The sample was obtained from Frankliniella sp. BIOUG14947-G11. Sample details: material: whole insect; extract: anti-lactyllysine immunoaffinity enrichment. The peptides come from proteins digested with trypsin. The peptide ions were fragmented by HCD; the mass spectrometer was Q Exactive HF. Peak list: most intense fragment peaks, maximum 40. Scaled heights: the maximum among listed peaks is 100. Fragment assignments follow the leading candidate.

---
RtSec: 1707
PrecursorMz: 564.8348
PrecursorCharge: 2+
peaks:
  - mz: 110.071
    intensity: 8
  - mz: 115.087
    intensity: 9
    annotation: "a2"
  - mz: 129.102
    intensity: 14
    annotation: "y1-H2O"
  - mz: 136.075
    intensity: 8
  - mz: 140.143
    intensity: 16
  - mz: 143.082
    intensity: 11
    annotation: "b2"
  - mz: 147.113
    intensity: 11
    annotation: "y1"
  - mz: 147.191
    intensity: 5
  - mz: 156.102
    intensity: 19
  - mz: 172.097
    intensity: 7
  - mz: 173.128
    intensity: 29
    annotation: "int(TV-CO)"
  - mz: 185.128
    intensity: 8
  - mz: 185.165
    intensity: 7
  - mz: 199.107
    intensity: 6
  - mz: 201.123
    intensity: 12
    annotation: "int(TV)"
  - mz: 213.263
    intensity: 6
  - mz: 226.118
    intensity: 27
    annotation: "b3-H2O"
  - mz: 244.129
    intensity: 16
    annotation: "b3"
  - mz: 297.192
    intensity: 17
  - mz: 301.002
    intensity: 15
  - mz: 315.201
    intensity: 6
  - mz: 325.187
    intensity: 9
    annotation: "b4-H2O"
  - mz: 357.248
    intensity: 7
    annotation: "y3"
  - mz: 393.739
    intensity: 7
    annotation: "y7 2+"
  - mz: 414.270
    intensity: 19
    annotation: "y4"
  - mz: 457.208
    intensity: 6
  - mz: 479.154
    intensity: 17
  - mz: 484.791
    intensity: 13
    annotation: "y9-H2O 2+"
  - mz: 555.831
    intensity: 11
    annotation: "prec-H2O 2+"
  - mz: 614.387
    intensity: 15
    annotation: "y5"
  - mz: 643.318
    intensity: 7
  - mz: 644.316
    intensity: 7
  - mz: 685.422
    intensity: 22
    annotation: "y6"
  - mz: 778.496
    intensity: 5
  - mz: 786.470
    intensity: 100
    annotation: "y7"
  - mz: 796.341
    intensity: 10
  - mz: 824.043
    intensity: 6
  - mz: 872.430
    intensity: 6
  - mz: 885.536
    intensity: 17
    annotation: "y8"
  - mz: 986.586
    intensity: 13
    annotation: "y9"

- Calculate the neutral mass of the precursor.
  1127.655 Da; that is (m/z − 1.00728) times 2.

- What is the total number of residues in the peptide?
  Its length is 11 residues.

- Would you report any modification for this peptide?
  Affirmative: lactylation on K7.

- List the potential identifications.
  #1 AATVTAK[+72.0211]GPLK (probable, 90%)

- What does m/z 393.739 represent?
  For m/z 393.739, the assignment is y7 2+: the last 7 residues (TAKGPLK), charge 2+.

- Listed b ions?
  b2 and b3.

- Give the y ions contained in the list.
  y1, y3, y4, y5, y6, y7, y8 and y9.